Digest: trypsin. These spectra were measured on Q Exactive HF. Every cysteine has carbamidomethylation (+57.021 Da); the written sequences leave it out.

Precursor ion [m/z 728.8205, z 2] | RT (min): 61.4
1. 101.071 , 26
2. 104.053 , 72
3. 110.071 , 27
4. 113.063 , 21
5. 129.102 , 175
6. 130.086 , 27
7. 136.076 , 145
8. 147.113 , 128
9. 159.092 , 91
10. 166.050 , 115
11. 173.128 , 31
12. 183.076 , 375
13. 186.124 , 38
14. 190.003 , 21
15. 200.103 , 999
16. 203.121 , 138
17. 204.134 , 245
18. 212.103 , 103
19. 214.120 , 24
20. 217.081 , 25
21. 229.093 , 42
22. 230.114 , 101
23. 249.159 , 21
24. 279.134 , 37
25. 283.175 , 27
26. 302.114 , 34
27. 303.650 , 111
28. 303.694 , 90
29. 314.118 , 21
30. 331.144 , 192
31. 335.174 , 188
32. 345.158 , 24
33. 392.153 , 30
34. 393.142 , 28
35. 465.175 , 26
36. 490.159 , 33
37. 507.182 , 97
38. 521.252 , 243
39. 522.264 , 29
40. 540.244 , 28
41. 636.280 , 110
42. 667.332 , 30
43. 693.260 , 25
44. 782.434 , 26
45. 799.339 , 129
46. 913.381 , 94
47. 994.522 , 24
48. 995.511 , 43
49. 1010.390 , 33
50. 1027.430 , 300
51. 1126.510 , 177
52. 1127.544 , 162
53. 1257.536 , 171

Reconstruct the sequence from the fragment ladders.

The 2+ precursor ion, m/z 728.8205, has neutral mass 1455.626 Da.

Reading the y ions from the C-terminus, with water plus a proton (19.018) as the start:
y1 147.113: +128.095 = K
y2 204.134: +57.021 = G
y3 335.174: +131.040 = M
y4 521.252: +186.078 = W
y5 636.280: +115.028 = D
y6 799.339: +163.059 = Y
y7 913.381: +114.042 = N
y8 1027.430: +114.049 = N
y9 1126.510: +99.080 = V
y10 1257.536: +131.026 = M
Gap between the last y ion and the whole peptide (MH+): 199.10 = possibly A + Q

In the b series, reading runs from the N-terminus and begins at a proton (1.007):
b2 200.103: +199.096 = possibly A + Q
b3 331.144: +131.041 = M

Sequence with mass gaps: (199.096 Da)MVNNYDWMGK.

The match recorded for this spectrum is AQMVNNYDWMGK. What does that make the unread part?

Gap 199.096 -> AQ (199.096)
The whole peptide comes to 1455.628 Da, against 1455.626 measured.

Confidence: 0.99
Annotation:
mz,ion
101.071,Q immonium
104.053,M immonium
129.102,y1-H2O
130.086,y1-NH3
136.076,Y immonium
147.113,y1
159.092,W immonium
183.076,b2-NH3
186.124,y2-H2O
200.103,b2
204.134,y2
214.120,internal VN
229.093,internal NN
302.114,internal DW
314.118,b3-NH3
331.144,b3
335.174,y3
345.158,internal MVN
392.153,internal NNY
393.142,internal NYD
465.175,internal YDW
507.182,internal NNYD
521.252,y4
636.280,y5
799.339,y6
913.381,y7
1010.390,y8-NH3
1027.430,y8
1126.510,y9
1257.536,y10